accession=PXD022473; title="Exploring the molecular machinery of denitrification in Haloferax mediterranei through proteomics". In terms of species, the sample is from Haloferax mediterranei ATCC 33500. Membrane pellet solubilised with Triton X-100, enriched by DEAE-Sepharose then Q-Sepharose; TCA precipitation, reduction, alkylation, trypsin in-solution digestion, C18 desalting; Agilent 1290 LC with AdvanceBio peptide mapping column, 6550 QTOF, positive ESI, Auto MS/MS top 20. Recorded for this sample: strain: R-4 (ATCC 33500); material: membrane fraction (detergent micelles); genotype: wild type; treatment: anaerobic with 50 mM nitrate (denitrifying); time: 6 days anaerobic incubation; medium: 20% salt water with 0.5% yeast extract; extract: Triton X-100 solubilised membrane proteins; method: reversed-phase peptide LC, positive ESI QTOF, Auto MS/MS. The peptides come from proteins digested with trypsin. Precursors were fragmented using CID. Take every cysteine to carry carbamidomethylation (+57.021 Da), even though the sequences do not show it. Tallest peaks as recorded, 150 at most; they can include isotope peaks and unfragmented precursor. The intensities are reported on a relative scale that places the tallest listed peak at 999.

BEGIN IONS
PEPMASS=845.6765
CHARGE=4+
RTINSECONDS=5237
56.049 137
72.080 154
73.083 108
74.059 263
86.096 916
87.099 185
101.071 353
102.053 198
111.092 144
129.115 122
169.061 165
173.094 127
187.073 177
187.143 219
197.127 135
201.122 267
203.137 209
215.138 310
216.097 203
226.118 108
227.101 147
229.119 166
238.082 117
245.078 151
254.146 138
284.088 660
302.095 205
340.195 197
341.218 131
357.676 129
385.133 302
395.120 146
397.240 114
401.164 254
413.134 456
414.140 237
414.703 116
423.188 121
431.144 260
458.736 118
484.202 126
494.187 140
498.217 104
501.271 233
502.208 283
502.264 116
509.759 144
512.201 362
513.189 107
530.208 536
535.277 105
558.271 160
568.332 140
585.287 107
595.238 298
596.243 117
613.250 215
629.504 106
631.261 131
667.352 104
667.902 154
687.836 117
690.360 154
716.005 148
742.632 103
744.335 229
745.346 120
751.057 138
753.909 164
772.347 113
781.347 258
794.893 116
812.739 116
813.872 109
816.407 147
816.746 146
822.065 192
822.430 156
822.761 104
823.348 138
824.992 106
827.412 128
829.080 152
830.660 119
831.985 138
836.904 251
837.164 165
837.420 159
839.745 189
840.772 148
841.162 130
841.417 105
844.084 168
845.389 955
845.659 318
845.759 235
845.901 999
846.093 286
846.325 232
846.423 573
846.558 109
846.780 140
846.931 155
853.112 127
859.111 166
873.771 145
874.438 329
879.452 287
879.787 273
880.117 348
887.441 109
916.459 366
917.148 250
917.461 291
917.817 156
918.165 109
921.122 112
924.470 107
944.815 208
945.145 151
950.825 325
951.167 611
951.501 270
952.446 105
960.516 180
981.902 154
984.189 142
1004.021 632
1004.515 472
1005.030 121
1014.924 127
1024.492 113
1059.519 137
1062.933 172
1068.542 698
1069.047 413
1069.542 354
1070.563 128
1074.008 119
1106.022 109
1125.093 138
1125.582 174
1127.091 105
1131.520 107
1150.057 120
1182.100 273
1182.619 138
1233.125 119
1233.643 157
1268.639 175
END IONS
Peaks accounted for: 72.080 [Imm-V] | 74.059 [Imm-T] | 86.096 [Imm-L/I] | 87.099 [Imm-L/I 13C] | 101.071 [Imm-Q] | 102.053 [a1] | 169.061 [b2-H2O] | 187.073 [b2] | 187.143 [internal TL-CO] | 197.127 [internal TL-H2O] | 201.122 [internal VT] | 203.137 [y2] | 215.138 [internal TL] | 216.097 [internal TN] | 227.101 [internal PE] | 229.119 [internal EV] | 245.078 [internal DE] | 284.088 [b3-H2O] | 302.095 [b3] | 340.195 [y3] | 401.164 [internal GDEV] | 413.134 [b4-H2O] | 414.140 [b4-H2O 13C] | 431.144 [b4] | 458.736 [y8++] | 512.201 [b5-H2O] | 530.208 [b5] | 613.250 [b6-H2O] | 631.261 [b6] | 690.360 [y6] | 744.335 [b7] | 745.346 [b7 13C] | 753.909 [y14++] | 841.162 [parent-H2O++++] | 841.417 [parent-NH3++++] | 879.452 [y25+++] | 879.787 [y25+++ 13C] | 880.117 [y25+++ 13C2] | 916.459 [y8] | 917.148 [y26+++] | 917.461 [y8 13C] | 950.825 [y27+++] | 951.167 [y27+++ 13C] | 951.501 [y27+++ 13C2] | 1004.021 [y19++] | 1004.515 [y19++ 13C] | 1059.519 [y20-H2O++] | 1068.542 [y20++] | 1069.047 [y20++ 13C] | 1069.542 [y20++ 13C2] | 1125.093 [y21++] | 1131.520 [b11] | 1182.100 [y22++]
Likeliest peptide: EGDEVTLTATNIEGSQDIVHGLAIPEHNVHLA
Conf.: 0.90
PTMs: none
Theoretical neutral mass: 3378.6692 Da
Error: +2.3 ppm
Cleavages seen: 15 of 31
Source protein: Nitrous-oxide reductase (nosZ, I3R9L6)
Protein positions: 595-626
Taxon: Haloferax mediterranei
Observed mass: 3378.677 Da